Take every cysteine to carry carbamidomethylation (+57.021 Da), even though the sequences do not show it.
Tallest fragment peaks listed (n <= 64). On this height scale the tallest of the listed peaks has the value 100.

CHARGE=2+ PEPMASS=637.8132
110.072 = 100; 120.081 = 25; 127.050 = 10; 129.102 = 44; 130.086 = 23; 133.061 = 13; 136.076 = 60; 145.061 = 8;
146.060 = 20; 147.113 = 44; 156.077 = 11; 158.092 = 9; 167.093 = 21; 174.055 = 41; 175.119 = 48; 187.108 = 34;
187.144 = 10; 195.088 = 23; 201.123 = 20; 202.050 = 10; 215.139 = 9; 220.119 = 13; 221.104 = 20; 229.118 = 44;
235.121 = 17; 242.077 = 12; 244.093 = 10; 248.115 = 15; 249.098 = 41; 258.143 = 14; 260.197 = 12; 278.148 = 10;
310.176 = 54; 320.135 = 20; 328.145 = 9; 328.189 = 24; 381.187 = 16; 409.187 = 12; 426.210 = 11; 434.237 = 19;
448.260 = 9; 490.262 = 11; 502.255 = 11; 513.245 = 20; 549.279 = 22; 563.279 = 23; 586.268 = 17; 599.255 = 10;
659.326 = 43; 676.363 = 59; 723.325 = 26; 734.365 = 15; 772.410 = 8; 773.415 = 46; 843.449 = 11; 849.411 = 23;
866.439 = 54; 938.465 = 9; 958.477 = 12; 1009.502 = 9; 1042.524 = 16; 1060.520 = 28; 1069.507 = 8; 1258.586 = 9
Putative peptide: QHAVDFEGMLK (confident)
Chemical formula: C56H87N15O17S | Calculated monoisotopic mass: 1273.6125 Da | Error: -0.5 ppm | Explained intensity: 24% | Bond coverage: 5 of 10 | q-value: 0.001 | Measured neutral mass: 1273.612 Da
Peaks accounted for:
110.072: H immonium
120.081: F immonium
129.102: y(1)-18
130.086: y(1)-17
147.113: y(1)
248.115: b(2)-18
249.098: b(2)-17
260.197: y(2)
320.135: b(3)-17
448.260: y(4)
938.465: y(8)
1009.502: y(9)

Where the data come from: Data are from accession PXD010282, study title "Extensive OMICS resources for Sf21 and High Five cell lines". Organisms in this study: Spodoptera frugiperda and Trichoplusia ni. Experimental condition: strain: Sf21; material: cells; extract: tryptic peptides, high pH reversed-phase prefractionated; method: MaxQuant Andromeda peak list, HCD FTMS. Protease: trypsin. Fragments with a clear isotope pattern were recalculated as singly charged ions.